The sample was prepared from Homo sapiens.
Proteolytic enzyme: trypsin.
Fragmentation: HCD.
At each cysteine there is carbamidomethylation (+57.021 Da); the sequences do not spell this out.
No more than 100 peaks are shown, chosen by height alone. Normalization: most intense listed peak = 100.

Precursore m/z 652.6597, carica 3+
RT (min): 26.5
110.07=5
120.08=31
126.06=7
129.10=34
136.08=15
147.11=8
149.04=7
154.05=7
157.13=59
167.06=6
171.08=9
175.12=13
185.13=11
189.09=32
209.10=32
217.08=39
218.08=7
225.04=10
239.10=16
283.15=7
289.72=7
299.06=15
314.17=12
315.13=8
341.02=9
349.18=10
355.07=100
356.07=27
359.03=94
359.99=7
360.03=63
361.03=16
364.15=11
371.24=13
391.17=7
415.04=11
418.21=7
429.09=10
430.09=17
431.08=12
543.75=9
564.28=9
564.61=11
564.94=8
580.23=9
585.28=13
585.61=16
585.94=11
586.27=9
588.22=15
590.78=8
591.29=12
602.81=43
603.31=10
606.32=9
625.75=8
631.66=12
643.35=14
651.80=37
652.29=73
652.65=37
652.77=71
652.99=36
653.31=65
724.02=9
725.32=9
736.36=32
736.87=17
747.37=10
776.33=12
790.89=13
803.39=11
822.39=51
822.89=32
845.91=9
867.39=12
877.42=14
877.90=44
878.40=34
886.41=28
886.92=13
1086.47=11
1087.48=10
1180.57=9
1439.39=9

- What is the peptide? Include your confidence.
  ALQGDYKDVVNM(ox)KESSR (0.99)

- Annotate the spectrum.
  136.08 [imm. Y], 157.13 [a2], 175.12 [y1], 185.13 [b2], 314.17 [internal DVV], 349.18 [y3], 590.78 [y10^2+], 591.29 [y10^2+ 13C], 606.32 [y5], 652.65 [precursor^3+], 652.99 [precursor^3+ 13C], 736.36 [y12^2+], 736.87 [y12^2+ 13C], 822.39 [y14^2+], 822.89 [y14^2+ 13C], 867.39 [y7], 877.42 [y15-H2O^2+], 877.90 [y15-NH3^2+], 878.40 [y15-NH3^2+ 13C], 886.41 [y15^2+], 886.92 [y15^2+ 13C], 1180.57 [y10]

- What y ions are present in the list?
  y1, y3, y5, y7, y10, y12, y14 and y15.

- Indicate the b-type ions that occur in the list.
  b2.